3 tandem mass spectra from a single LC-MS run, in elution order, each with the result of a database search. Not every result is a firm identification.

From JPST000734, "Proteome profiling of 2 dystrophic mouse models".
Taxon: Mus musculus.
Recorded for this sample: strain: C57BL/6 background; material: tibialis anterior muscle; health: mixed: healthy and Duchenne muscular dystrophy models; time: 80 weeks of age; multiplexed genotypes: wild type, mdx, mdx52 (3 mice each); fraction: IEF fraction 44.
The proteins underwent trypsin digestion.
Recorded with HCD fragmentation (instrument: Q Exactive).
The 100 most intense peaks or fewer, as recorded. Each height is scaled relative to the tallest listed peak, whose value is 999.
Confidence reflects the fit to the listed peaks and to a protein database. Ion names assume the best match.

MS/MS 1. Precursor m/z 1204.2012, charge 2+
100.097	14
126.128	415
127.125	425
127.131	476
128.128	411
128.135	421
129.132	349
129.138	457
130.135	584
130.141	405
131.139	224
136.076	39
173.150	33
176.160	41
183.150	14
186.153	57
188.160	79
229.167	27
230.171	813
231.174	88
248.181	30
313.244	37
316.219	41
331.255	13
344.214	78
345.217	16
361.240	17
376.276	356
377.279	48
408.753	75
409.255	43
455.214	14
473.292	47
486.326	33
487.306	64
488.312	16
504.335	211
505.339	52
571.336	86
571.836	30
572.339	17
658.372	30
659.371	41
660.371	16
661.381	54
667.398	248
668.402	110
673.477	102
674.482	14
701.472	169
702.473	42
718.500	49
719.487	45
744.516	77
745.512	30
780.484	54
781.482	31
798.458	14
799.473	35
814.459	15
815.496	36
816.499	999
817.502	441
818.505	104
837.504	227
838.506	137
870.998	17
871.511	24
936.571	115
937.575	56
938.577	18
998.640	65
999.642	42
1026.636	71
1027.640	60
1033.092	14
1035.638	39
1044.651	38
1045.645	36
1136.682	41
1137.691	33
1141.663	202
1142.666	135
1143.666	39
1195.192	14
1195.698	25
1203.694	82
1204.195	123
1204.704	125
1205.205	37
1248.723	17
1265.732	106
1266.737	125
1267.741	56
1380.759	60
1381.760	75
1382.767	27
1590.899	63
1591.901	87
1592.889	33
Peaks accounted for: no ion series assigned
Peptide matches: no peptide assigned
Observed mass: 2406.388 Da

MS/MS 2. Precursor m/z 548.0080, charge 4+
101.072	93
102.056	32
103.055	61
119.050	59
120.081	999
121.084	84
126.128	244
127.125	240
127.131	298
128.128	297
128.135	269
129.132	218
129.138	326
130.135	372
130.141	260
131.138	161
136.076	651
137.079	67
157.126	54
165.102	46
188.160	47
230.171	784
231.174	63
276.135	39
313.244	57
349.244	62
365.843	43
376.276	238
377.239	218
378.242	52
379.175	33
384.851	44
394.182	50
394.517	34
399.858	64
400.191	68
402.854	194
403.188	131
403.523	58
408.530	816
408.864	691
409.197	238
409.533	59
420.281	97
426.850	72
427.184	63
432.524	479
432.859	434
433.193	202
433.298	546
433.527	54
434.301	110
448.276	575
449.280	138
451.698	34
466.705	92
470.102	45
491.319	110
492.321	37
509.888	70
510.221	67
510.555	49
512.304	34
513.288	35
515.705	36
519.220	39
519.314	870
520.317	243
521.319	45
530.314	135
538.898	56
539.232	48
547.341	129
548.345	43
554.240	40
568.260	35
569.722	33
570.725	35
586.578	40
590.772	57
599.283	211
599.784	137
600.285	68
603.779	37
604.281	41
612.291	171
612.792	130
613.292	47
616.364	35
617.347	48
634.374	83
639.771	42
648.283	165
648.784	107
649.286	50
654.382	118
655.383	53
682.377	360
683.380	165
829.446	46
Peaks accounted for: 120.081 imm(F), 519.314 b3, 230.171 cleaved tag, 136.076 imm(Y), 448.276 b2, 433.298 y2, 130.135 reporter ion, 682.377 b4, 129.138 reporter ion, 127.131 reporter ion, 128.128 reporter ion, 128.135 reporter ion, 130.141 reporter ion, 126.128 reporter ion, 520.317 b3 isotope, 127.125 reporter ion, 376.276 y1, 129.132 reporter ion, 377.239 b1, 683.380 b4 isotope, 131.138 reporter ion, 449.280 b2 isotope, 530.314 y3-NH3, 654.382 a4, 434.301 y2 isotope, 491.319 a3, 420.281 a2, 101.072 imm(Q), 466.705 y6++, 121.084 imm(F) isotope, 634.374 y4, 137.079 imm(Y) isotope, 231.174 cleaved tag isotope, 349.244 a1, 655.383 a4 isotope, 378.242 b1 isotope, 617.347 y4-NH3, 829.446 b5, 521.319 b3 2nd isotope, 276.135 int. FQ, 492.321 a3 isotope, 515.705 y7-NH3++, 616.364 y4-H2O
Peptide matches:
1. [TMT6plex]-FAAYFQQGDMESNGK[TMT6plex] with a calcium ion in place of two protons (+37.947 Da) (unlocalised) 0.90
Observed mass: 2188.003 Da

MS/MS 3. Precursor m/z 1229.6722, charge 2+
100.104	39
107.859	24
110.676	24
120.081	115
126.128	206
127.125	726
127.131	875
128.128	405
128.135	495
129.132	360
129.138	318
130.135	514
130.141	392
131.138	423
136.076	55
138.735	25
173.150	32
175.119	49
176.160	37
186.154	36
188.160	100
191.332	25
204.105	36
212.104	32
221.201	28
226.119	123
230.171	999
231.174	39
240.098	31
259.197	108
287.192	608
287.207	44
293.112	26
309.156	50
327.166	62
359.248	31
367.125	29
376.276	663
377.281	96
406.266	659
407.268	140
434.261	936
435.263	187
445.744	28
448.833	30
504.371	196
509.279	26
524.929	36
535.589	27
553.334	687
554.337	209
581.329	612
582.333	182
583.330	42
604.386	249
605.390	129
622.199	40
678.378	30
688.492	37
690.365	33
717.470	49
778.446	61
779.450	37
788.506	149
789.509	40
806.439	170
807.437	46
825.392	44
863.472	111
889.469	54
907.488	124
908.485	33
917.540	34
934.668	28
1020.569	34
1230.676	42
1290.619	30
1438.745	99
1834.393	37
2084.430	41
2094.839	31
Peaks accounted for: 230.171 cleaved tag, 434.261 b2, 127.131 reporter ion, 127.125 reporter ion, 553.334 a3, 376.276 y1, 406.266 a2, 581.329 b3, 287.192 b1, 130.135 reporter ion, 128.135 reporter ion, 131.138 reporter ion, 128.128 reporter ion, 130.141 reporter ion, 129.132 reporter ion, 129.138 reporter ion, 604.386 y2, 554.337 a3 isotope, 126.128 reporter ion, 435.263 b2 isotope, 582.333 b3 isotope, 806.439 b5, 788.506 y4, 407.268 a2 isotope, 605.390 y2 isotope, 907.488 b6, 226.119 int. PQ, 120.081 imm(F), 259.197 a1, 1438.745 y9, 377.281 y1 isotope, 327.166 int. PQT, 778.446 a5, 136.076 imm(Y), 889.469 b6-H2O, 309.156 int. PQT-H2O, 717.470 y3, 807.437 b5 isotope, 583.330 b3 2nd isotope, 789.509 y4 isotope, 231.174 cleaved tag isotope, 779.450 a5 isotope, 917.540 y5, 1020.569 b7, 908.485 b6 isotope, 359.248 y1-NH3, 678.378 b4, 293.112 int. EY
Peptide matches:
1. [TMT6plex]-GFFPQTITQEYEAIK[Succinyl]K[TMT6plex] 0.85
Observed mass: 2457.330 Da | Stretches of unproven order: T8-Y11